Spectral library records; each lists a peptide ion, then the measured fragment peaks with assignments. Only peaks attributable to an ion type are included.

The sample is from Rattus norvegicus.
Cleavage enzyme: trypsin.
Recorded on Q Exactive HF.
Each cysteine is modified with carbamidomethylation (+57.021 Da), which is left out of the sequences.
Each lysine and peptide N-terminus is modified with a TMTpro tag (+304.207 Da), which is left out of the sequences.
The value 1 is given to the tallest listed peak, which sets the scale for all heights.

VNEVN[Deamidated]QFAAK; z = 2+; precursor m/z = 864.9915
• 1728.977 | 1.000 precursor
• 861.463 | 0.473 b5
• 983.547 | 0.409 y6
• 868.520 | 0.385 y5
• 647.368 | 0.331 b3
• 746.437 | 0.322 b4
• 451.320 | 0.302 y1
• 404.283 | 0.250 b1
• 740.462 | 0.234 y4
• 522.357 | 0.186 y2
• 989.522 | 0.166 b6
• 305.214 | 0.163 tag ion
• 593.394 | 0.151 y3
• 1325.703 | 0.141 y9
• 1207.628 | 0.129 b8
• 851.494 | 0.128 y5-NH3
• 1082.616 | 0.105 y7
• 1136.591 | 0.101 b7
• 1278.663 | 0.100 b9
• 376.288 | 0.096 a1
• 518.326 | 0.087 b2
• 619.373 | 0.079 a3
• 718.442 | 0.078 a4
• 856.479 | 0.072 precursor-NH3²⁺
• 855.987 | 0.052 precursor-H2O²⁺
Assignment confidence: 0.99

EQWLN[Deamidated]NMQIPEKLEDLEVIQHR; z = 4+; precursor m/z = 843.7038
• 1910.067 | 1.000 y13
• 748.394 | 0.262 b3
• 562.316 | 0.158 b2
• 861.479 | 0.157 b4
• 1090.549 | 0.152 b6
• 1221.590 | 0.145 b7
• 976.505 | 0.140 b5
• 2023.152 | 0.134 y14
• 894.515 | 0.092 y7
• 159.092 | 0.090 immonium W
• 175.119 | 0.071 y1
• 1016.561 | 0.061 int(PEKLED)
• 2134.194 | 0.056 y15-NH3
• 1683.974 | 0.055 y11
• 1009.544 | 0.054 y8
• 659.404 | 0.053 int(PEK)
• 1349.648 | 0.053 b8
• 1138.586 | 0.053 y9
• 1332.621 | 0.046 b8-NH3
• 652.391 | 0.046 y5
Assignment confidence: 0.95